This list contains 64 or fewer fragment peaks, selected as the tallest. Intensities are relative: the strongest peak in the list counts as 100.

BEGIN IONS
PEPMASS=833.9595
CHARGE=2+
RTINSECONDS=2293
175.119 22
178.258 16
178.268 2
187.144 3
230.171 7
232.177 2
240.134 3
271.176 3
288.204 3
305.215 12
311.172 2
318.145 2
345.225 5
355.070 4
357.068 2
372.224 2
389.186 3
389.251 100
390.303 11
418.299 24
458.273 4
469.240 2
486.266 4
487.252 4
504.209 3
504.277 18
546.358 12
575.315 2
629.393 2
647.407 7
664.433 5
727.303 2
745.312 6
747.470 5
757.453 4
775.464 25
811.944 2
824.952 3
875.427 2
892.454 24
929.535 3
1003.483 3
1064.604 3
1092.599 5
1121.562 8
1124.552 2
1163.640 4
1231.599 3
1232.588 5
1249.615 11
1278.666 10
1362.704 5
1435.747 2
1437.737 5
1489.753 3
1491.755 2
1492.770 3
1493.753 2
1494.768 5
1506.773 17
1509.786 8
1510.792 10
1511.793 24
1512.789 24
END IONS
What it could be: {"(+304.21)-IQTQPGYAN(+0.98)TLR": "almost certain, 99%"}
Mass error: +2.0 ppm
Matched intensity: 65%
Backbone bonds with an ion: 10 of 11
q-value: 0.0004
Species: Mus musculus
Observed mass: 1665.904 Da
Order taken from the database: P5-G6
Fragment annotation:
175.119 → y1
271.176 → y2-NH3
288.204 → y2
305.215 → cleaved tag
318.145 → internal PGY
372.224 → y3-NH3
389.251 → y3
390.303 → a1
418.299 → b1
486.266 → y4-H2O
487.252 → y4-NH3
504.209 → internal PGYAN(+0.98)
504.277 → y4
546.358 → b2
575.315 → y5
629.393 → b3-H2O
647.407 → b3
747.470 → a4
757.453 → b4-H2O
775.464 → b4
824.952 → parent-H2O++
875.427 → y8-NH3
892.454 → y8
929.535 → b6
1003.483 → y9-NH3
1064.604 → a7
1092.599 → b7
1121.562 → y10
1163.640 → b8
1231.599 → y11-H2O
1232.588 → y11-NH3
1249.615 → y11
1278.666 → b9

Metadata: This one is from Mus musculus. The proteins had been digested by trypsin. Mass spectrometer: Orbitrap Fusion Lumos. Fragmentation method: HCD.